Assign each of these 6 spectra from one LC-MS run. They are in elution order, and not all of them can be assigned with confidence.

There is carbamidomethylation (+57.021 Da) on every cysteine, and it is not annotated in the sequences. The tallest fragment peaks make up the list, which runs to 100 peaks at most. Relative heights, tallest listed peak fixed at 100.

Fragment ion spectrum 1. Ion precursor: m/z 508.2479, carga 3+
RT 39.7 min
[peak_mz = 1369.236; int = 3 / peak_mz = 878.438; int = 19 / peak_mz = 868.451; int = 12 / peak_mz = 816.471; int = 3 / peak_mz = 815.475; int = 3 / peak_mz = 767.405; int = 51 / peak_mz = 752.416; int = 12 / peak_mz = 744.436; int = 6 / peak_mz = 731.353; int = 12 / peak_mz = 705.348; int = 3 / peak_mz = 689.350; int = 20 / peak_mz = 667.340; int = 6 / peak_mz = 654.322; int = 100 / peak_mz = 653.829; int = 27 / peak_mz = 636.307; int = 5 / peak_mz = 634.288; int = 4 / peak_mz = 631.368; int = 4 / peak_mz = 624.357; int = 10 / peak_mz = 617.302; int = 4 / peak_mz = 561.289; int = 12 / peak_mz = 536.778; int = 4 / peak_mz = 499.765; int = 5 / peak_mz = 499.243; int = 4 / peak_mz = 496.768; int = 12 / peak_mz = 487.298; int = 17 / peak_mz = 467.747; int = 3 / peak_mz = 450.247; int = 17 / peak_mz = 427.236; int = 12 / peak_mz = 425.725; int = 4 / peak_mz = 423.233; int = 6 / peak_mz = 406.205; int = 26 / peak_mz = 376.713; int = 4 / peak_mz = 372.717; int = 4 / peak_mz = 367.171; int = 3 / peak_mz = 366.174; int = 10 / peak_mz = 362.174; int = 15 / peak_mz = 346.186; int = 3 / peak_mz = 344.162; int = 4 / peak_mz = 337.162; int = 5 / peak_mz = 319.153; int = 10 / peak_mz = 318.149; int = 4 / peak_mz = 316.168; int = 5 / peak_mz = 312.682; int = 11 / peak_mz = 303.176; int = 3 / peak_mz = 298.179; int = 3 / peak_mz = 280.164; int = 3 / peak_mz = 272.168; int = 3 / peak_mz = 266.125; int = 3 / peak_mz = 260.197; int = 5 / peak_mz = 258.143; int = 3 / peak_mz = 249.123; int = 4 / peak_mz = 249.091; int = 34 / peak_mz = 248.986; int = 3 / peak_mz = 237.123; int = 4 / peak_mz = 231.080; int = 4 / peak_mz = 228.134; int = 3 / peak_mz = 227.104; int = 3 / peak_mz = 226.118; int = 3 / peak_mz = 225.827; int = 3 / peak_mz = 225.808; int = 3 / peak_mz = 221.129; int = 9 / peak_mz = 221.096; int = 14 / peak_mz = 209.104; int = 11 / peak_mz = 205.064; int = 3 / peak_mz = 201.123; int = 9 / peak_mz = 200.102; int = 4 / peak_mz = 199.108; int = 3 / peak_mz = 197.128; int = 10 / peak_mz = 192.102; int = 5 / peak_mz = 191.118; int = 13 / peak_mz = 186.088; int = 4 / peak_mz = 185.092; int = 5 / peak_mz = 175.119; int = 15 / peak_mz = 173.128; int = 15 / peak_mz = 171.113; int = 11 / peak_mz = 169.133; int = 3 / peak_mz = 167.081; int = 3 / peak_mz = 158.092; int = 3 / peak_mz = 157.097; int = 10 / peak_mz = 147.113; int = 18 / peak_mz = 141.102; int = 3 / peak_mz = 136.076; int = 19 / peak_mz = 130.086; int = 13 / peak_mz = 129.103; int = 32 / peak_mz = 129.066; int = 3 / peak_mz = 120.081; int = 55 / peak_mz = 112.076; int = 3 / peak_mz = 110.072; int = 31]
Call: no confident match

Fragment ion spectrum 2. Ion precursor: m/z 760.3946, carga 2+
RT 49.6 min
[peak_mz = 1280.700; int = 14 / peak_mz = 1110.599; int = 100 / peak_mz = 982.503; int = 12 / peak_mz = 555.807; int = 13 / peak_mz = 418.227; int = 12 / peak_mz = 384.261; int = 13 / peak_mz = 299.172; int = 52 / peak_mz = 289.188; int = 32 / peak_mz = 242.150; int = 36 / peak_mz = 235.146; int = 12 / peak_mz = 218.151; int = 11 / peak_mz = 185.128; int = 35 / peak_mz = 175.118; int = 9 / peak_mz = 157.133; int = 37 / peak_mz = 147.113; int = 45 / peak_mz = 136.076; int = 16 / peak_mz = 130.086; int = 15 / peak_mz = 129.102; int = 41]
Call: ALNDNKFDAIEAAK
Probability correct: 90%
Other possibilities: nothing close
Fragment annotation:
y1-H2O 129.102
y1-NH3 130.086
y1 147.113
a2 157.133
b2 185.128
y2 218.151
y3 289.188
b3 299.172
y4 418.227

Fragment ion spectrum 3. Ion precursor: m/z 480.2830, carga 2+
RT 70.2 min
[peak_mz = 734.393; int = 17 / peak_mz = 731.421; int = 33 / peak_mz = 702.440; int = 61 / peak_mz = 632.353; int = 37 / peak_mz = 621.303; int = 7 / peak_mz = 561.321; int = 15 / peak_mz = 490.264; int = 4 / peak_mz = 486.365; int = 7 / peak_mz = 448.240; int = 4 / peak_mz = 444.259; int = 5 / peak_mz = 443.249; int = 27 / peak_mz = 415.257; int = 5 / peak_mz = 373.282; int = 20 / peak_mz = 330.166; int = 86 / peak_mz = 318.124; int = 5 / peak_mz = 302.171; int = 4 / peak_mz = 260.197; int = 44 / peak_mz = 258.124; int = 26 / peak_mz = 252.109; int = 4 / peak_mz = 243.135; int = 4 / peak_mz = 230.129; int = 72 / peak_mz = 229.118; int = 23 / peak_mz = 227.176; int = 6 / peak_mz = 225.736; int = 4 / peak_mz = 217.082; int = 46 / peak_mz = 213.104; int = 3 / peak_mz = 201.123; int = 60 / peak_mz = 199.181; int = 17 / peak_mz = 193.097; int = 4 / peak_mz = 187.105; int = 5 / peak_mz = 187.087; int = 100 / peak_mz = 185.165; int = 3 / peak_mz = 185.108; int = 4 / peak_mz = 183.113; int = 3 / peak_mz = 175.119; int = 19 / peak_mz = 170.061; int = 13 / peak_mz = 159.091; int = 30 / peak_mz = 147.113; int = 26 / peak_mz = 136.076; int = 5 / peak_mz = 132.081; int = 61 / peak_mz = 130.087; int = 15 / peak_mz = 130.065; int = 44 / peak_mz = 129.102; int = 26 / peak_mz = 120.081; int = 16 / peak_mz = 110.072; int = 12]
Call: AWSEIILK
Probability correct: 90%
Other possibilities: nothing close
Fragment annotation:
y1-H2O 129.102
y1-NH3 130.087
y1 147.113
Imm-W 159.091
a2 230.129
b2 258.124
y2 260.197
internal SEI 330.166
y3 373.282
internal SEII 443.249
y4 486.365
y6 702.440

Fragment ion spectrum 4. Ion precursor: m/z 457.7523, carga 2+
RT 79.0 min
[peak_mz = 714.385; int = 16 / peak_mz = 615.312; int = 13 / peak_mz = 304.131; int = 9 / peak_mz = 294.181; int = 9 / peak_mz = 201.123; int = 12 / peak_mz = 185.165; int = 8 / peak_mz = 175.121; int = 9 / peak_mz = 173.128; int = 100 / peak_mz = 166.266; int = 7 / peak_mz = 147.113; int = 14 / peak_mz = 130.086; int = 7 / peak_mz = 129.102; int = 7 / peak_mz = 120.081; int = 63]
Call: TVKYEFK
Probability correct: 50%
Other possibilities: SLVSSFFK 15%
The fragments do not clearly separate these candidates.
Fragment annotation under the best match:
Imm-F 120.081
y1-H2O 129.102
y1-NH3 130.086
y1 147.113
a2 173.128
b2 201.123
y2 294.181
y5 714.385

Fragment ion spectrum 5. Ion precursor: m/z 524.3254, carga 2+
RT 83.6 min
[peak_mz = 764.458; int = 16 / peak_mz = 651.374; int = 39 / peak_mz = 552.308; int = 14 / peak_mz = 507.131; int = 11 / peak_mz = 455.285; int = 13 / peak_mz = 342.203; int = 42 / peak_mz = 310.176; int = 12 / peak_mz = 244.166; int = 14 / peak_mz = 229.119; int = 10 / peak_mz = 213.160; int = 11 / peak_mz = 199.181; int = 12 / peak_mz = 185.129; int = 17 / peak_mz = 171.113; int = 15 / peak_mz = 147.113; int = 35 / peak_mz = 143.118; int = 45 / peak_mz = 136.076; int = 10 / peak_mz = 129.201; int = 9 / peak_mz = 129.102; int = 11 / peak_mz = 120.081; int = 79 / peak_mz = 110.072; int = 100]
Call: GLIIVELYK
Probability correct: 98%
Other possibilities: nothing close
Fragment annotation:
y1-H2O 129.102
Imm-Y 136.076
a2 143.118
y1 147.113
b2 171.113
y2 310.176
internal IVE 342.203
internal IIVE 455.285
y4 552.308
y5 651.374
y6 764.458

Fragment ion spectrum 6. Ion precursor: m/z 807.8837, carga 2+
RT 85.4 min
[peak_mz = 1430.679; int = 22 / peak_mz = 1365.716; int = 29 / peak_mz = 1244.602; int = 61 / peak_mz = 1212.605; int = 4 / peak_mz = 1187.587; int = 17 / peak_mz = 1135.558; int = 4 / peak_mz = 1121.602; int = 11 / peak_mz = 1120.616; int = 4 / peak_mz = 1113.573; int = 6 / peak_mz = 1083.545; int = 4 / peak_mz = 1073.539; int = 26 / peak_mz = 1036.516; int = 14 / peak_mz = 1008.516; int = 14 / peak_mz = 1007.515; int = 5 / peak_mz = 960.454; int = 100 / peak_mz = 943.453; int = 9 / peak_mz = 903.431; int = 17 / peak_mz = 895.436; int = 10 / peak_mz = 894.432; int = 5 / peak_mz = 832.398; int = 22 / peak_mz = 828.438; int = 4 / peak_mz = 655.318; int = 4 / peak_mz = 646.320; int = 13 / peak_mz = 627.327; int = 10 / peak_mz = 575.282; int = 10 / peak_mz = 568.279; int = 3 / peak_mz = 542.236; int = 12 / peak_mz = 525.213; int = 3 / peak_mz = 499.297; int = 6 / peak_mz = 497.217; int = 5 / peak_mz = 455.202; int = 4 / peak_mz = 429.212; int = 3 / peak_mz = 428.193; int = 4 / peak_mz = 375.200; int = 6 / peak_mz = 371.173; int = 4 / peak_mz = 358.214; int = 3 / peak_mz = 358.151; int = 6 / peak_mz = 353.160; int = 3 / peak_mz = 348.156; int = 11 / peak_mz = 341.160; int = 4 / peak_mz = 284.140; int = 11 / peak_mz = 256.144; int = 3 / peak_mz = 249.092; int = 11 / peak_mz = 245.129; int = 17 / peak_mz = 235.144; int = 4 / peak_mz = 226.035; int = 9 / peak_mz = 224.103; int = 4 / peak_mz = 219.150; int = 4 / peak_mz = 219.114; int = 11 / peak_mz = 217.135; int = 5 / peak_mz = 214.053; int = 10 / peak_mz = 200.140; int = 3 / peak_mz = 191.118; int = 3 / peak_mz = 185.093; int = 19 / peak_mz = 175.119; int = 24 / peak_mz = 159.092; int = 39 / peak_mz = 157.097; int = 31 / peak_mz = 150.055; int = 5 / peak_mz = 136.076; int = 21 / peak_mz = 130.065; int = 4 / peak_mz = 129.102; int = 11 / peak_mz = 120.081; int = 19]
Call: no reliable match

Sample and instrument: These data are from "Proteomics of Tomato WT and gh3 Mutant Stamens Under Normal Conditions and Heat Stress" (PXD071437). The sample analysed here came from Solanum lycopersicum. Proteomes of tomato Micro-Tom wild type and gh3 mutant stamens are compared. Stamens from 10 mm buds were sampled under normal conditions and after 5 days of heat stress. The design tests genotype and heat effects. Sample conditions: strain: Micro-Tom; material: stamens from 10 mm floral buds. The proteins were cleaved with trypsin. Instrument used: Q Exactive.